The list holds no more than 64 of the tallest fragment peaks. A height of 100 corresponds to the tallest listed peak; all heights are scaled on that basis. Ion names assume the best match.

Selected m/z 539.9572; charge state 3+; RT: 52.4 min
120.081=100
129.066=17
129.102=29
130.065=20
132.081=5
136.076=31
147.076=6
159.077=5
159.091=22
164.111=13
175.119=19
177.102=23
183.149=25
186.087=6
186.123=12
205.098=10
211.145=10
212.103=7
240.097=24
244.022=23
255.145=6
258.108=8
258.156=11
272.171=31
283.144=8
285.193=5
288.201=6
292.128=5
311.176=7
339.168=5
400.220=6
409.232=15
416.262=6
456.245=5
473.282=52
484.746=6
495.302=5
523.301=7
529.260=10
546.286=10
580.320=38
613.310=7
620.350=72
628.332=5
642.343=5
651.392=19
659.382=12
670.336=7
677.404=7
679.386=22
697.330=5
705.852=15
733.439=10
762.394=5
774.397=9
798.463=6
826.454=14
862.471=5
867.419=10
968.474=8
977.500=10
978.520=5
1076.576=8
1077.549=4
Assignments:
| m/z | ion |
|---|---|
| 175.12 | y1 +R |
| 288.20 | y2 +L |
| 416.26 | y3 +Q |
| 473.28 | y4 +G |
| 620.35 | y5 +F |
| 733.44 | y6 +I |
| 862.47 | y7 +E |
| 977.50 | y8 +D |
| 1076.58 | y9 +V |
| 258.11 | b2 +EQ |
| 240.10 | b2-H2O |
| 339.17 | b3-H2O |
| 867.42 | b8-H2O |
| 285.19 | VGK internal |
| 400.22 | GKVD internal |
| 120.08 | Imm-F |
Candidates:
  EQVGKVDEIFGQLR (prob. 0.99)
Modifications: none
Calculated mass: 1616.8522 Da
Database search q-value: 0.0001
Protein match: H/ACA ribonucleoprotein complex subunit 1 (Gar1, Q9CY66)
Species: Mus musculus
Precursor neutral mass: 1616.850 Da

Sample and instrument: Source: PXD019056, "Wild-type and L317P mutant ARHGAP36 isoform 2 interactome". The sample comes from Mus musculus. Sample details: strain: NIH-3T3; material: fibroblast cells; treatment: retroviral transduction of ARHGAP36-LAP; time: 24 hours after transduction; medium: DMEM with 10% calf serum; extract: LAP tandem affinity purification (anti-GFP and S-protein beads), on-bead digest. Digestion of the proteins employed trypsin.